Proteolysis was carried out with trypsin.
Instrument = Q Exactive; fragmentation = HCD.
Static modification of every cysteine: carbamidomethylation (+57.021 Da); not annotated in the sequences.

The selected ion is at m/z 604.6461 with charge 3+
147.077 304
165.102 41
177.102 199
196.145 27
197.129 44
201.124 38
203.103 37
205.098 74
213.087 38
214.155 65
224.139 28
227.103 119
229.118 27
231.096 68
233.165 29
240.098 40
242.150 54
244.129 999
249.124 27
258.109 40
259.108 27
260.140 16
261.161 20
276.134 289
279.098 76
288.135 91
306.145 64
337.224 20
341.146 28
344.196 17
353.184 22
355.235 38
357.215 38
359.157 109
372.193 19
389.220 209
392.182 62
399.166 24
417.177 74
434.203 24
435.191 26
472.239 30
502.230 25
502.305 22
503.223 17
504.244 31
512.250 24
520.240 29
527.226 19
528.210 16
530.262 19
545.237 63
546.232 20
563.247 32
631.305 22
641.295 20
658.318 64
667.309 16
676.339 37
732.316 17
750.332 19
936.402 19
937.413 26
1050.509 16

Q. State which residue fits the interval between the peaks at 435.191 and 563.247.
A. The gap comes to 128.056. The residue that fits is glutamine (Q), residue mass 128.059.

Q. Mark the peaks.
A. 147.077 y1 +Q, 244.129 y2 +P, 357.215 y3 +L, 205.098 b2 +GF, 306.145 b3 +T, 435.191 b4 +E, 563.247 b5 +Q, 227.103 y2-NH3, 288.135 b3-H2O, 417.177 b4-H2O, 545.237 b5-H2O, 658.318 b6-H2O, 936.402 b8-H2O, 177.102 a2, 201.124 int. DI-CO, 203.103 int. TE-CO, 213.087 int. TE-H2O, 214.155 int. QI-CO, 229.118 int. DI, 231.096 int. TE, 233.165 int. IF-CO, 240.098 int. EQ-H2O, 242.150 int. QI, 249.124 int. FT, 258.109 int. EQ, 261.161 int. IF, 276.134 int. FQ, 279.098 int. YD, 341.146 int. TEQ-H2O, 355.235 int. QLL, 359.157 int. TEQ, 389.220 int. IFQ, 392.182 int. IYD, 472.239 int. TEQI, 502.305 int. IFQL, 504.244 int. DIFQ, 520.240 int. QIYD

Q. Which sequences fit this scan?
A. {"GFTEQIYDIFQLLPQ": 0.99}